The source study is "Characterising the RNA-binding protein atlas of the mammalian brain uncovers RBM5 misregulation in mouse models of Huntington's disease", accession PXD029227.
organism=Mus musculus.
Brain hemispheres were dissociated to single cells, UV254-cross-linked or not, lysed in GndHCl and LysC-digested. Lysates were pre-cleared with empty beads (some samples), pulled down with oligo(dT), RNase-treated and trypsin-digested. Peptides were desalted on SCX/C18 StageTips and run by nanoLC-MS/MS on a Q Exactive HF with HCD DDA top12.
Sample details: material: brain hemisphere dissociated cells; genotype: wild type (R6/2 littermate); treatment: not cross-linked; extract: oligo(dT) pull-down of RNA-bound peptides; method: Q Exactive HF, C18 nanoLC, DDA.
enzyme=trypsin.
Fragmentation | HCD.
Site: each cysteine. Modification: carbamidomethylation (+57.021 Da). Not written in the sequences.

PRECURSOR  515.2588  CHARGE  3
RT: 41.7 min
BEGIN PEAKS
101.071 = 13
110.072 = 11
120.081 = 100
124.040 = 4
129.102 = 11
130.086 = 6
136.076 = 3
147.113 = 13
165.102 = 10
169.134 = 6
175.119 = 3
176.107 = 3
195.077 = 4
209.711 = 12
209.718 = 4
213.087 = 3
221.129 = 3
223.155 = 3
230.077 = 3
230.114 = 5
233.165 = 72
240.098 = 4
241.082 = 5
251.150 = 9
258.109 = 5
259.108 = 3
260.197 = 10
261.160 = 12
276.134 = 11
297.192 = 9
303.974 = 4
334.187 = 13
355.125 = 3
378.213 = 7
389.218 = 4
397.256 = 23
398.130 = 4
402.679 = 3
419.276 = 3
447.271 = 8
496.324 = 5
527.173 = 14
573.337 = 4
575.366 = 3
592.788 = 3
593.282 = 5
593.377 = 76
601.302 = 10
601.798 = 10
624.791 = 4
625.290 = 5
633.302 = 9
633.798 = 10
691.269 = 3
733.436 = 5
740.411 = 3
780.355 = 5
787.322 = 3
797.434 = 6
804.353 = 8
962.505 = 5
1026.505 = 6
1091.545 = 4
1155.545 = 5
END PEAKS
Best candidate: LFQEDNGM(+15.99)PVHLK (prob. 99%)
Modified residues: oxidation on M8; Molecular formula: C68H106N18O21S; Calculated monoisotopic mass: 1542.7501 Da; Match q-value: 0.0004; Organism: Mus musculus; Order taken from the database: L1-F2, D5-N6
Fragment assignments: y1 (147.113) | y2 (260.197) | y3 (397.256) | y4 (496.324) | y5 (593.377) | y5²⁺ (297.192) | y6 (740.411) | y7 (797.434) | y9 (1026.505) | y10 (1155.545) | b2 (261.160) | b3 (389.218) | b7 (804.353) | y1-H2O (129.102) | y1-NH3 (130.086) | y7-CH4SO (733.436) | y9-CH4SO (962.505) | y10-CH4SO (1091.545) | y11-H2O²⁺ (633.302) | y11-NH3²⁺ (633.798) | b7-NH3 (787.322) | a2 (233.165) | HL-CO internal (223.155) | DN internal (230.077) | QE-CO internal (230.114) | QE-H2O internal (240.098) | HL internal (251.150) | QE internal (258.109) | FQ internal (276.134) | PVH internal (334.187) | PVHL internal (447.271) | imm Q (101.071) | imm H (110.072) | imm F (120.081)